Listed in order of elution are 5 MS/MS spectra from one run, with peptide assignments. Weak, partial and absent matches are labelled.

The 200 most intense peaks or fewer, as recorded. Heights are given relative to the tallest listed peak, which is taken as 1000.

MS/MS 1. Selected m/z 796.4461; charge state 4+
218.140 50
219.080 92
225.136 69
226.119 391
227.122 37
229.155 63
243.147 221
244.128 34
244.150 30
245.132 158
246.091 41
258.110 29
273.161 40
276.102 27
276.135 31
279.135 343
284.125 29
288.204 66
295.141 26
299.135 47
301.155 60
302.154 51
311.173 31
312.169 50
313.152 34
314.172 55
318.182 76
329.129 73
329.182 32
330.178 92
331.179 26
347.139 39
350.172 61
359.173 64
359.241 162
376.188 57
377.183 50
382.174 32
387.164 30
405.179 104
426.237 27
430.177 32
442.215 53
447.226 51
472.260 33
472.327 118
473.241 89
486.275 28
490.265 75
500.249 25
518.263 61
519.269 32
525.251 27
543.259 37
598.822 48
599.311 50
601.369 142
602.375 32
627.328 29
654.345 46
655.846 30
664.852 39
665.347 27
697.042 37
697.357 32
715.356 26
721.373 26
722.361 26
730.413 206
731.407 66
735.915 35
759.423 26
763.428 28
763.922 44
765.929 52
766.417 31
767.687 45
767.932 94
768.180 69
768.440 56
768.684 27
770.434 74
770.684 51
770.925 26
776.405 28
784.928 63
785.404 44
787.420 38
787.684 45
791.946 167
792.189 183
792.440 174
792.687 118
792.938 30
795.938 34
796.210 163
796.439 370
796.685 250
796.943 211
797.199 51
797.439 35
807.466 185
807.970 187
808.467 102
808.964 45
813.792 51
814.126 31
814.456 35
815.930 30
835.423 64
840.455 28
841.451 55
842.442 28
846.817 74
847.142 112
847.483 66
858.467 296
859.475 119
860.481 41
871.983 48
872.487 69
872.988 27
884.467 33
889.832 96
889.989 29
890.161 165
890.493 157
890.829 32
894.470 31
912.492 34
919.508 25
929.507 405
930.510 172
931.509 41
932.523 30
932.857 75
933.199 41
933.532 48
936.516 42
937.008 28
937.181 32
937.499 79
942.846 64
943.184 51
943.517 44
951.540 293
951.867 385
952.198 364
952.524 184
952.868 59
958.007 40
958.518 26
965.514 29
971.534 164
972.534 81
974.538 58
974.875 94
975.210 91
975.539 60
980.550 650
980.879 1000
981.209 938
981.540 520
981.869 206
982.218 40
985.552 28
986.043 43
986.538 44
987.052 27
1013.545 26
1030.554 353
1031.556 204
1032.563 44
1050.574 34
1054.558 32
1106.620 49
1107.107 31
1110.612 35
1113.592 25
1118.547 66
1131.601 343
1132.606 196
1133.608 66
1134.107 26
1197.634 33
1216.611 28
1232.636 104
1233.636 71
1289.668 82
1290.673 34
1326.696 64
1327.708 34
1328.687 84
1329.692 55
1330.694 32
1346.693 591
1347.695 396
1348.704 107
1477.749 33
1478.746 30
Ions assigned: y2 +WL at 318.182, y8 at 971.534, y8++ at 486.275, y13++ at 807.466, y14++ +E at 871.983, y15++ +E at 936.516, y16++ +V at 986.043, y18++ +IQ at 1106.620, y20+++ +AR at 813.792, y21+++ +V at 846.817, y22+++ +E at 889.832, y24+++ +GK at 951.540, y25+++ +S at 980.550, y26++++ +K at 767.687, b2 +NK at 243.147, b3 +S at 330.178, b14++ at 784.928, b16++ +PI at 889.989, y9-NH3 at 1110.612, b2-H2O at 225.136, b2-NH3 at 226.119, b3-H2O at 312.169, b3-NH3 at 313.152, b14-NH3++ at 776.405, precursor-NH3++++ at 791.946, b2-NH3 isotope at 227.122, b2 isotope at 244.150, b3 isotope at 331.179, y26++++ isotope at 767.932, y26++++ 2nd isotope at 768.180, y13++ isotope at 807.970, y13++ 2nd isotope at 808.467, y13++ 3rd isotope at 808.964, y20+++ isotope at 814.126, y20+++ 2nd isotope at 814.456, y14++ isotope at 872.487, y14++ 2nd isotope at 872.988, y22+++ isotope at 890.161, y22+++ 2nd isotope at 890.493, y22+++ 3rd isotope at 890.829, y24+++ isotope at 951.867, y24+++ 2nd isotope at 952.198, y24+++ 3rd isotope at 952.524, y8 isotope at 972.534, y25+++ isotope at 980.879, y25+++ 2nd isotope at 981.209, y25+++ 3rd isotope at 981.540, y16++ isotope at 986.538
Peptide: NKSGKEVARIQVEEPIYIRPAERVTWL selected as M+1
Match confidence: 0.90
PTMs: none
Bonds covered: 14 of 26
Order not fixed by the main ion series: G4-K5, A8-R9, I10-Q11, P15-I16, Y17-R19, P20-T25, W26-L27

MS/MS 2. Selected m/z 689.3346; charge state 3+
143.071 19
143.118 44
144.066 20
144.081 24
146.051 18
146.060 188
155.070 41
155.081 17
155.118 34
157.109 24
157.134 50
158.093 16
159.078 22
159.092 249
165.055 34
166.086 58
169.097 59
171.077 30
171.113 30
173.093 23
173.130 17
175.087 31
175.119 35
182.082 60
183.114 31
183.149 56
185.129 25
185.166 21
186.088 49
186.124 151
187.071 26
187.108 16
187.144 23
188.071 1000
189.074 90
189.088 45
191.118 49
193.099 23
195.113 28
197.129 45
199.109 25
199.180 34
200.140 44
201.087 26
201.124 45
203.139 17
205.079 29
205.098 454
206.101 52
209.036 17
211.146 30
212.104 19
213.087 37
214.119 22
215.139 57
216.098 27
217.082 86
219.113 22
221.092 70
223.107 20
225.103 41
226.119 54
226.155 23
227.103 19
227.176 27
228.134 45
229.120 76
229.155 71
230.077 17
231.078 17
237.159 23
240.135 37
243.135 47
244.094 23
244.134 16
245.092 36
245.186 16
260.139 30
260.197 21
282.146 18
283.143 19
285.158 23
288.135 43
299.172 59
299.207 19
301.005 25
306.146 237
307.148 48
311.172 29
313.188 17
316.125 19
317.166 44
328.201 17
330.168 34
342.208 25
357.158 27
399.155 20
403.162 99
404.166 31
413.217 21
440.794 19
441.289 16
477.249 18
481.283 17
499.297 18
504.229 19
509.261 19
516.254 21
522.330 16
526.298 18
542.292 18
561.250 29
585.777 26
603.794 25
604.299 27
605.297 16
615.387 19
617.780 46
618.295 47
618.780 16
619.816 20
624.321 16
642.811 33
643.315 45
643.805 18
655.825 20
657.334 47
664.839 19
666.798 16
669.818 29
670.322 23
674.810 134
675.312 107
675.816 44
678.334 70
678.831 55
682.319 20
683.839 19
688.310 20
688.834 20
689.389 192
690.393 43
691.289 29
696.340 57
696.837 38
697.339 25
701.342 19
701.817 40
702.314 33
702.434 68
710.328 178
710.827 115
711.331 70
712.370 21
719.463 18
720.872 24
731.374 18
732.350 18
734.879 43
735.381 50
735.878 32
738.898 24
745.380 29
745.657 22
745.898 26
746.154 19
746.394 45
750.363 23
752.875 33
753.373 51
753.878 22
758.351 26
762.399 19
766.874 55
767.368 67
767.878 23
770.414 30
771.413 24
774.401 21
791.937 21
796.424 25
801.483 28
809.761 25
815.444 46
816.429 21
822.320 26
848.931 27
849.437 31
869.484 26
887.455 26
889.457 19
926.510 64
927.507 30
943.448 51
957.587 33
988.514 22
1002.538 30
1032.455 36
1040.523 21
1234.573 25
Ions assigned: y1 +W at 205.098, y2 +T at 306.146, y9 at 1002.538, y18+++ at 670.322, b2 +GK at 186.124, b3 +M at 317.166, b7 at 745.380, b9++ +M(ox)N(deam) at 504.229, b11++ +GG at 561.250, b12 +I at 1234.573, b13++ +N at 674.810, b14++ +A at 710.328, b15++ +L at 766.874, y2-H2O at 288.135, y3-H2O at 403.162, b2-NH3 at 169.097, b4-NH3 at 357.158, b9-CH4SO at 943.448, b14-NH3++ at 701.817, b15-NH3++ at 758.351, int GGI at 228.134, int N(deam)GG at 230.077, int GIN at 285.158, int INA at 299.172, int LDT at 330.168, immonium W at 159.092, y1 isotope at 206.101, y2 isotope at 307.148, y3-H2O isotope at 404.166, b13++ isotope at 675.312, b13++ 2nd isotope at 675.816, b14-NH3++ isotope at 702.314, b14++ isotope at 710.827, b14++ 2nd isotope at 711.331
Peptide: GKMGNTRM(ox)N(deam)GGINALLDTW
Match confidence: 0.90
PTMs: oxidation on M8 and deamidation on N9
Bonds covered: 13 of 18
Order not fixed by the main ion series: G4-R7, M8-N9, L16-D17

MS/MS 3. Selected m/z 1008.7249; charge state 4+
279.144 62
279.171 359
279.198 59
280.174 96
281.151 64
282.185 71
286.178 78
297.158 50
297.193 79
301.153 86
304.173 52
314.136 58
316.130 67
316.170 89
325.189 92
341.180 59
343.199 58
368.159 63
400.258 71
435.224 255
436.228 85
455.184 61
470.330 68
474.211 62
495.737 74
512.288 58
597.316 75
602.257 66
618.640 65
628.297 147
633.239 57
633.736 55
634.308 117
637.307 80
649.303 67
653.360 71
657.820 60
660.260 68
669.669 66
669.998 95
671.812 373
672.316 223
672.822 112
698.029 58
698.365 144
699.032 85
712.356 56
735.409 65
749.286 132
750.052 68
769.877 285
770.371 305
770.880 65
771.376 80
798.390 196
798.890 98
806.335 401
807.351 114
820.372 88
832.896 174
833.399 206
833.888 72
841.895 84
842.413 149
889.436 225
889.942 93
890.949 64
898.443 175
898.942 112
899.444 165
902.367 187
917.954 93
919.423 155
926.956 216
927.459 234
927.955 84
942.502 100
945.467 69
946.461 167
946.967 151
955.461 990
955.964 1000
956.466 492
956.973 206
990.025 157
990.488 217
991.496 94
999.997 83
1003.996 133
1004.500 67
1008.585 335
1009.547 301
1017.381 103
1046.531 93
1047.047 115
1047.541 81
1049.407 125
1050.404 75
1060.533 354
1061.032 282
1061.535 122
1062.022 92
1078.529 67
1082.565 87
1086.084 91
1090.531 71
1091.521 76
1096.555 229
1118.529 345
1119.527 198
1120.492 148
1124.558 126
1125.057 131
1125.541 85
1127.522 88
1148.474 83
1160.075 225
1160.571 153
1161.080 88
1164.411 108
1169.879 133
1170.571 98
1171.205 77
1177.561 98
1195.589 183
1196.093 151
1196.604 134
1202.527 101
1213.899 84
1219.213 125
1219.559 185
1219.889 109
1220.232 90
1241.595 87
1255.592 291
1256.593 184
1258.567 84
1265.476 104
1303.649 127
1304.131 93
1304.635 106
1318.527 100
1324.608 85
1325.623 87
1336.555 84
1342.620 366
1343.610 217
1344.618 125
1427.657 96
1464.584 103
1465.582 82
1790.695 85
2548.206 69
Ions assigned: y2 +IF at 279.171, b2 +FR at 304.173, b5 +NSE at 634.308, b7 +GD at 806.335, b8 +L at 919.423, b9++ +A at 495.737, b10 +Q at 1118.529, b11 +H at 1255.592, b11++ at 628.297, b12 +S at 1342.620, b12++ at 671.812, b14++ +PV at 769.877, b15++ +G at 798.390, b16++ +S at 841.895, b17++ +L at 898.443, b18++ +G at 926.956, b19++ +G at 955.461, b19+++ at 637.307, b20++ +P at 1003.996, b20+++ at 669.669, b21++ +I at 1060.533, b23++ +AG at 1124.558, b23+++ at 750.052, b24++ +A at 1160.075, b25++ +A at 1195.589, b27++ +TN(deam) at 1303.649, b36+++ at 1169.879, b12-H2O at 1324.608, b16-H2O++ at 832.896, b16-NH3++ at 833.399, b17-H2O++ at 889.436, b18-H2O++ at 917.954, b19-H2O++ at 946.461, a10 at 1090.531, int GAAT at 301.153, int LGGP at 325.189, y2 isotope at 280.174, b20+++ isotope at 669.998, b12++ isotope at 672.316, b12++ 2nd isotope at 672.822, b14++ isotope at 770.371, b14++ 2nd isotope at 770.880, b14++ 3rd isotope at 771.376, b15++ isotope at 798.890, b17-H2O++ isotope at 889.942, b17++ isotope at 898.942, b17++ 2nd isotope at 899.444, b18++ isotope at 927.459, b18++ 2nd isotope at 927.955, b19-H2O++ isotope at 946.967, b19++ isotope at 955.964, b19++ 2nd isotope at 956.466, b19++ 3rd isotope at 956.973, b20++ isotope at 1004.500, b21++ isotope at 1061.032, b21++ 2nd isotope at 1061.535, b10 isotope at 1119.527, b23++ isotope at 1125.057, b24++ isotope at 1160.571, b24++ 2nd isotope at 1161.080, b25++ isotope at 1196.093, b25++ 2nd isotope at 1196.604, b11 isotope at 1256.593, b12-H2O isotope at 1325.623
Peptide: FRNSEGDLAQHSPVGSLGGPIAGAATN(deam)GQDGSRDADM(ox)VIF
Match confidence: 0.85
PTMs: deamidation on N27 and oxidation on M37
Bonds covered: 22 of 39
Protein match: Alginate export domain-containing protein (NITMOv2_4425, A0A0K2GIM6)
Order not fixed by the main ion series: F1-R2, N3-E5, G6-D7, P13-V14, A22-G23, T26-N27, G28-D36, M37-V38, I39-F40

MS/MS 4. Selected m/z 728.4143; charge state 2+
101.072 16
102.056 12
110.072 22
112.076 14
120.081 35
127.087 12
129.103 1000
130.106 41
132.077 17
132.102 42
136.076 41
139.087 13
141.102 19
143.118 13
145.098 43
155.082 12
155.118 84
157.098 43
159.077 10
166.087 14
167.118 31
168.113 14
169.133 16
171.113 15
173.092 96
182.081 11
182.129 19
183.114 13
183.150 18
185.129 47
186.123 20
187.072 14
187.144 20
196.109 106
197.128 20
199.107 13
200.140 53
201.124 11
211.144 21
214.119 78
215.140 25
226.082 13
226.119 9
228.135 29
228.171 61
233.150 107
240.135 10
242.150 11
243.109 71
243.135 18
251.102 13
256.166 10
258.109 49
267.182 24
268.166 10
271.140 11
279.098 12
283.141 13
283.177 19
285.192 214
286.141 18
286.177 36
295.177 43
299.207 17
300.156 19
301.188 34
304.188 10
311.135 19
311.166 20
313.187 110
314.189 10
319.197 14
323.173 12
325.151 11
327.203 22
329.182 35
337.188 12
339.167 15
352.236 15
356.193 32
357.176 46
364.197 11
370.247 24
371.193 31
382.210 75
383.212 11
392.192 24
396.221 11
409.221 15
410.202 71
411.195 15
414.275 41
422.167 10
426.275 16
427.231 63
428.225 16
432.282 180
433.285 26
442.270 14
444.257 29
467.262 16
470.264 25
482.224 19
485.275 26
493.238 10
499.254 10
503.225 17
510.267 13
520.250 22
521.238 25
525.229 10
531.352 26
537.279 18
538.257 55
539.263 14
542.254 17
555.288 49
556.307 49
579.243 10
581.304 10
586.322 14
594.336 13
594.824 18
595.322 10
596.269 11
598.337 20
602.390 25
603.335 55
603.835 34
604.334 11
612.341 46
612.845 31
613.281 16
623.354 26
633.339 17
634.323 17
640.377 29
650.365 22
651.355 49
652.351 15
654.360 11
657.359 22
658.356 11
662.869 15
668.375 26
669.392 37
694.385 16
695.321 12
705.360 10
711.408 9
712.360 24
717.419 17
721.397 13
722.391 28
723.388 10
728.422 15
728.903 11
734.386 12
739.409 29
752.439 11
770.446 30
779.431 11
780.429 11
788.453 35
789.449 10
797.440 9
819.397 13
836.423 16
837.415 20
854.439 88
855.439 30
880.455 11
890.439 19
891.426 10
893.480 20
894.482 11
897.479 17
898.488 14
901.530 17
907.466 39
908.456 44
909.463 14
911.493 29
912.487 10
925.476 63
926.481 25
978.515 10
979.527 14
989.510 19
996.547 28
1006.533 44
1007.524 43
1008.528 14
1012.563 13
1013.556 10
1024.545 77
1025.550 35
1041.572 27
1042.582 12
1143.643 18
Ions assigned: y1 +L at 132.102, y2 +T at 233.150, y3 +A at 304.188, y4 +K at 432.282, y5 +V at 531.352, y6 +A at 602.390, y7 +D at 717.419, y8 +A at 788.453, y9 +L at 901.530, y11 +NQ at 1143.643, y13++ +GV at 650.365, b1 +(fo)-K at 157.098, b2 +G at 214.119, b3 +V at 313.187, b4 +N at 427.231, b5 +Q at 555.288, b6 +L at 668.375, b7 +A at 739.409, b8 +D at 854.439, b9 +A at 925.476, b10 +V at 1024.545, b12++ +KA at 612.341, b13++ +T at 662.869, y2-H2O at 215.140, y3-H2O at 286.177, y4-H2O at 414.275, y8-H2O at 770.446, y9-H2O++ at 442.270, y10-NH3 at 1012.563, b2-H2O at 196.109, b3-H2O at 295.177, b4-H2O at 409.221, b4-NH3 at 410.202, b5-H2O at 537.279, b7-H2O at 721.397, b7-NH3 at 722.391, b8-H2O at 836.423, b8-NH3 at 837.415, b9-H2O at 907.466, b9-NH3 at 908.456, b10-H2O at 1006.533, b10-NH3 at 1007.524, b12-H2O++ at 603.335, a1 at 129.103, a2 at 186.123, a3 at 285.192, a6 at 640.377, a9 at 897.479, a10 at 996.547, int AV-CO at 143.118, int AT-CO at 145.098, int AT-H2O at 155.082, int AD-CO at 159.077, int AV at 171.113, int AT at 173.092, int LA at 185.129, int AD at 187.072, int KA at 200.140, int VK at 228.171, int QL at 242.150, int NQ at 243.109, int ADA at 258.109, int GVN at 271.140, int KAT-H2O at 283.177, int DAV at 286.141, int AVK at 299.207, int LAD at 300.156, int KAT at 301.188, int NQL at 356.193, int ADAV at 357.176, int AVKA at 370.247, int LADA at 371.193, immonium Q at 101.072, a1 isotope at 130.106, b3 isotope at 314.189, y4 isotope at 433.285, b12-H2O++ isotope at 603.835, b12-H2O++ 2nd isotope at 604.334, b12++ isotope at 612.845, b7-NH3 isotope at 723.388, y8 isotope at 789.449, b8 isotope at 855.439, a9 isotope at 898.488, b9-NH3 isotope at 909.463, b9 isotope at 926.481, b10-NH3 isotope at 1008.528, b10 isotope at 1025.550
Peptide: (fo)-KGVNQLADAVKATL
Match confidence: 0.75

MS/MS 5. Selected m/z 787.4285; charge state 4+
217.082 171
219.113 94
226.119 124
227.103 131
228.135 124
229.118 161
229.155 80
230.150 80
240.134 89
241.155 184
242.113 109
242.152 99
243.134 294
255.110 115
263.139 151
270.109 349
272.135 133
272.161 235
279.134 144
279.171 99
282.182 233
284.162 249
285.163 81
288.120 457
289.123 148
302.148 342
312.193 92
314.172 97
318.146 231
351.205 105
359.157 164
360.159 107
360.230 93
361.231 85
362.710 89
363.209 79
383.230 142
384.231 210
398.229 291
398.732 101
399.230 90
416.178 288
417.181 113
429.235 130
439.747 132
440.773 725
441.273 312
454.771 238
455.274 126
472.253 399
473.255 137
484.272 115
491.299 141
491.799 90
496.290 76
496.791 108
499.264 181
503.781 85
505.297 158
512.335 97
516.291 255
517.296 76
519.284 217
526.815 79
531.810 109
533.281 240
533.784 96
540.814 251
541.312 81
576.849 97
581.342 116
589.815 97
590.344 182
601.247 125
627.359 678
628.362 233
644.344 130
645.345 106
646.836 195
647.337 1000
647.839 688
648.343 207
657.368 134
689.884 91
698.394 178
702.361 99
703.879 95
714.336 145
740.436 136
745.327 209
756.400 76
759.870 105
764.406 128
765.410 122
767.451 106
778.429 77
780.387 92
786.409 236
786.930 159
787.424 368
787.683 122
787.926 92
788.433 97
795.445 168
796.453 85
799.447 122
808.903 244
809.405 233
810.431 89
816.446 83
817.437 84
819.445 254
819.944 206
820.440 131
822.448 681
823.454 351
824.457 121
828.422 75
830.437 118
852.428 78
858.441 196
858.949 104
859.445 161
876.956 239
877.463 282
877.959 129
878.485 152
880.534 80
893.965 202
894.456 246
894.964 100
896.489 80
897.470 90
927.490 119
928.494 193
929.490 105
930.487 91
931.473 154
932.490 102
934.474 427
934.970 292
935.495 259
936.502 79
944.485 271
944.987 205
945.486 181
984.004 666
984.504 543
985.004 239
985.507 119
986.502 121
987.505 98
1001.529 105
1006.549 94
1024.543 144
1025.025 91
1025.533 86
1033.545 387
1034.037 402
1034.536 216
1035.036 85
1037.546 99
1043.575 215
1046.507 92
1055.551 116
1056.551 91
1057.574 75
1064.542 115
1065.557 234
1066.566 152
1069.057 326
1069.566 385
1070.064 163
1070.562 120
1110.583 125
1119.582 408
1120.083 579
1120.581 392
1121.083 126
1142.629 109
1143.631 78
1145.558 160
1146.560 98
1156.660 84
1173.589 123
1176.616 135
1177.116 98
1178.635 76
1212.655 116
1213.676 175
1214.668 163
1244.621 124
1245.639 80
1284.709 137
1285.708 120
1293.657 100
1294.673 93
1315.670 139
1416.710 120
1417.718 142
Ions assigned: y3 +GKF at 351.205, y7 at 822.448, y11 at 1178.635, y11++ at 589.815, y15++ at 819.445, y16++ +D at 876.956, y17++ +D at 934.474, y18++ +V at 984.004, y19++ +V at 1033.545, y20++ +A at 1069.057, y21++ +T at 1119.582, b2 +DR at 272.135, b5 +LGG at 499.264, b6 +K at 627.359, b7++ +P at 362.710, b8 +A at 795.445, b8++ at 398.229, b9++ +I at 454.771, b10++ +T at 505.297, b11++ +A at 540.814, b12++ +V at 590.344, b27+++ at 932.490, y15-H2O++ at 810.431, y19-H2O++ at 1024.543, y19-NH3++ at 1025.025, y21-H2O++ at 1110.583, b2-NH3 at 255.110, b8-NH3 at 778.429, b10-H2O++ at 496.290, b11-H2O++ at 531.810, b12-H2O++ at 581.342, a8 at 767.451, int LGG at 228.135, int VAA at 242.152, int TAV at 272.161, int PAI at 282.182, int VVD at 314.172, int PAIT at 383.230, int DSRI at 472.253, b7++ isotope at 363.209, b8++ isotope at 398.732, b8++ 2nd isotope at 399.230, b9++ isotope at 455.274, int DSRI isotope at 473.255, b10-H2O++ isotope at 496.791, b11++ isotope at 541.312, b6 isotope at 628.362, b8 isotope at 796.453, y15++ isotope at 819.944, y15++ 2nd isotope at 820.440, y7 isotope at 823.454, y7 2nd isotope at 824.457, y16++ isotope at 877.463, y16++ 2nd isotope at 877.959, y17++ isotope at 934.970, y18++ isotope at 984.504, y18++ 2nd isotope at 985.004, y18++ 3rd isotope at 985.507, y19-NH3++ isotope at 1025.533, y20++ isotope at 1069.566, y20++ 2nd isotope at 1070.064, y20++ 3rd isotope at 1070.562, y21++ isotope at 1120.083, y21++ 2nd isotope at 1120.581, y21++ 3rd isotope at 1121.083
Peptide: DRLGGKPAITAVVDDFVGRVAADSRIN(deam)GKF selected as M+1
Match confidence: 0.90
PTMs: deamidation on N27
Bonds covered: 15 of 29
Protein match: Hemoglobin-like protein HbN (Modular protein) (Modular protein) (NITMOv2_4131, A0A0K2GHS1)
Order not fixed by the main ion series: D1-R2, L3-G5, F16-R19, V20-D23, S24-N27, G28-F30

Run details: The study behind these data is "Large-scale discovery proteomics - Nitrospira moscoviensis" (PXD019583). The analysed material came from Nitrospira moscoviensis. The sample: strain: M-1; genome: NZ_CP011801.1; material: cells; medium: NOB mineral salts medium with nitrite; setting: membrane bioreactor, steady state; extract: membrane protein fraction (DDM solubilised). Proteins were cut into peptides with chymotrypsin. The mass spectrometer used for acquisition was Q Exactive.